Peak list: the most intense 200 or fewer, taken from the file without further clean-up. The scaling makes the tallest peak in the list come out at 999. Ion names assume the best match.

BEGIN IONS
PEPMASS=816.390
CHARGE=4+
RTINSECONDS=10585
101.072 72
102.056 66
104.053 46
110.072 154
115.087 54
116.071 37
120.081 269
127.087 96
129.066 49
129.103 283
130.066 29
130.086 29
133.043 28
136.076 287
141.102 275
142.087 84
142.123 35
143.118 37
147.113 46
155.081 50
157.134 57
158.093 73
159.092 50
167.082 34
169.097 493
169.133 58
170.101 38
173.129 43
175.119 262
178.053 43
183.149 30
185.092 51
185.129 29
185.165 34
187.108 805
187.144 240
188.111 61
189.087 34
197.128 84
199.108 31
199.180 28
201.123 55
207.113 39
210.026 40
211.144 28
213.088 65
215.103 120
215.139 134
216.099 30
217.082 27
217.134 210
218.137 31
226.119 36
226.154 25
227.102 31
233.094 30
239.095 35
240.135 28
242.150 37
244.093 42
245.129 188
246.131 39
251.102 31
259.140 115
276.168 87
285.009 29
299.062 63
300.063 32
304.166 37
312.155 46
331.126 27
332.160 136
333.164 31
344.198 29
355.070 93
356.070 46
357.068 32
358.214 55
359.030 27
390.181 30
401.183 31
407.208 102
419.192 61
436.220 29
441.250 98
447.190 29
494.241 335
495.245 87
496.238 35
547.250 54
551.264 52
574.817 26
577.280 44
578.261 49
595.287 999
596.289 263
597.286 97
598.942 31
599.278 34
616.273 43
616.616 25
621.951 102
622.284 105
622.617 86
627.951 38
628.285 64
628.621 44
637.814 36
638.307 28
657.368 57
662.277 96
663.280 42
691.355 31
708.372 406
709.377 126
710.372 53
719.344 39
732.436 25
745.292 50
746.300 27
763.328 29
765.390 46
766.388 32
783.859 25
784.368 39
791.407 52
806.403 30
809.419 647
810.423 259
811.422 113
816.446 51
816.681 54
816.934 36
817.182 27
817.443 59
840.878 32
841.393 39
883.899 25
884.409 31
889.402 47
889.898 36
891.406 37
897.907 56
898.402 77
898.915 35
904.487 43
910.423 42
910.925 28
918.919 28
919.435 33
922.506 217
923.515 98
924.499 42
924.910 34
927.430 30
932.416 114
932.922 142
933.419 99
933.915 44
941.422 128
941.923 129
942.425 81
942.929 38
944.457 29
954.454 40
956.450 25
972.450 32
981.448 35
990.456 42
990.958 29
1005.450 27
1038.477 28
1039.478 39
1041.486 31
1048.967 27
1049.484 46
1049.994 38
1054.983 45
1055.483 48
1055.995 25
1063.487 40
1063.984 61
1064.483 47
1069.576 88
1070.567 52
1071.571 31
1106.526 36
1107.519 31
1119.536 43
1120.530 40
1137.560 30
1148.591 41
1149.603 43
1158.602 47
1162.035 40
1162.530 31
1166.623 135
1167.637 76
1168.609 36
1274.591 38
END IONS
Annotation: [(102.056, "imm. E"), (104.053, "imm. M"), (110.072, "imm. H"), (120.081, "imm. F"), (136.076, "imm. Y"), (141.102, "internal PA-CO"), (158.093, "y1-NH3"), (167.082, "internal SP-H2O"), (169.097, "internal PA"), (169.133, "internal VP-CO"), (170.101, "internal PA isotope"), (175.119, "y1"), (185.092, "internal SP"), (187.108, "a2"), (187.144, "internal LT-CO"), (188.111, "a2 isotope"), (189.087, "internal TS"), (197.128, "internal VP"), (215.103, "b2"), (215.139, "internal LT"), (216.099, "internal EN-CO"), (217.082, "internal SQ[Deamidated]"), (217.134, "internal PF-CO"), (218.137, "internal PF-CO isotope"), (233.094, "internal MT"), (244.093, "internal EN"), (245.129, "internal PF"), (246.131, "internal PF isotope"), (251.102, "internal YS"), (259.140, "y2-NH3"), (276.168, "y2"), (312.155, "b3"), (332.160, "internal PAY"), (333.164, "internal PAY isotope"), (358.214, "internal PFL"), (390.181, "y3-NH3"), (407.208, "y3"), (419.192, "internal PAYS"), (494.241, "y4"), (495.245, "y4 isotope"), (577.280, "y5-H2O"), (578.261, "y5-NH3"), (595.287, "y5"), (596.289, "y5 isotope"), (708.372, "y6"), (709.377, "y6 isotope"), (791.407, "y7-H2O"), (809.419, "y7"), (810.423, "y7 isotope"), (811.422, "y7 2nd isotope"), (891.406, "b15^2"), (904.487, "y8-H2O"), (922.506, "y8"), (923.515, "y8 isotope"), (1005.450, "b17^2"), (1048.967, "b18^2"), (1069.576, "y9"), (1149.603, "y10-NH3"), (1166.623, "y10")]
Hits:
1. DVPAYSQ[Deamidated]DTFKVHYENNSPFLTITSMTR (0.55)
2. DVPAYSQDTFKVHYEN[Deamidated]NSPFLTITSMTR (0.15)
3. DVPAYSQDTFKVHYENN[Deamidated]SPFLTITSMTR (0.15)
Source protein: Dolichyl-diphosphooligosaccharide--protein glycosyltransferase subunit 1 (RPN1, P04843); Organism: Homo sapiens; Measured neutral mass: 3261.531 Da

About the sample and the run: Material from Homo sapiens was analysed. Sample details: material: peripheral blood mononuclear cells; treatment: inflammatory stimulation plus dexamethasone; extract: nuclear proteins; method: Q Exactive LC-MS/MS. Peptides were produced with trypsin as the protease. MS2 fragmentation method: HCD.